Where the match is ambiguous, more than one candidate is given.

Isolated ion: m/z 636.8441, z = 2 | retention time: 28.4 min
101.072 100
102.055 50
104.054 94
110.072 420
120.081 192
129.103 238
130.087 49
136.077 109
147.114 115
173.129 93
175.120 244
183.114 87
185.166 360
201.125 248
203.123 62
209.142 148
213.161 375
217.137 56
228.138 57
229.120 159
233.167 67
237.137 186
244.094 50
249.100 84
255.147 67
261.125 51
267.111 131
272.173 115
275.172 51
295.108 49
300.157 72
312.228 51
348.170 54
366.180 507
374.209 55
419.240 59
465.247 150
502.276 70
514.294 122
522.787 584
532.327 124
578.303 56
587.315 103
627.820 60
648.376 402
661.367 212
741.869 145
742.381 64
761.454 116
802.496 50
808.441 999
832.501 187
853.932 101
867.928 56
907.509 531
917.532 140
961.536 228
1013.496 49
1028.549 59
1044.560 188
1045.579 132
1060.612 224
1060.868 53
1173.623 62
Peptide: VEHVFELFPR - 99%
Modified residues: none
Elemental formula: C61H89N15O15
Calculated monoisotopic mass: 1271.6663 Da
Share of listed intensity explained: 56%
Bond coverage: 9 of 9
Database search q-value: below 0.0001
From protein: ABC transporter (DEACI_1616, A0A8S0VWK1)
Protein positions: 118-127
Organism: Acididesulfobacillus acetoxydans
Observed mass: 1271.674 Da
Order taken from the database: none
Explained peaks: 175.12: y1 +R | 272.17: y2 +P | 419.24: y3 +F | 532.33: y4 +L | 661.37: y5 +E | 808.44: y6 +F | 907.51: y7 +V | 1044.56: y8 +H | 522.79: y8^2 | 1173.62: y9 +E | 587.32: y9^2 | 229.12: b2 +VE | 366.18: b3 +H | 465.25: b4 +V | 255.15: y2-17 | 578.30: y9-18^2 | 348.17: b3-18 | 201.13: a2 | 209.14: int(HV-28) | 237.14: int(HV) | 249.10: int(EH-18) | 267.11: int(EH) | 102.06: imm E | 110.07: imm H | 120.08: imm F

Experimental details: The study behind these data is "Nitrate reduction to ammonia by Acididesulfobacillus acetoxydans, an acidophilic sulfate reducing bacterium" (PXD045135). Species: Acididesulfobacillus acetoxydans. Conditions of this sample: strain: DSM 29876; material: cells; medium: anoxic basal medium with glycerol and yeast extract; time: mid-exponential phase; treatment: nitrate as electron acceptor (20 mM nitrate). The peptides come from proteins digested with trypsin. Instrument and fragmentation method: Orbitrap Exploris 480, HCD.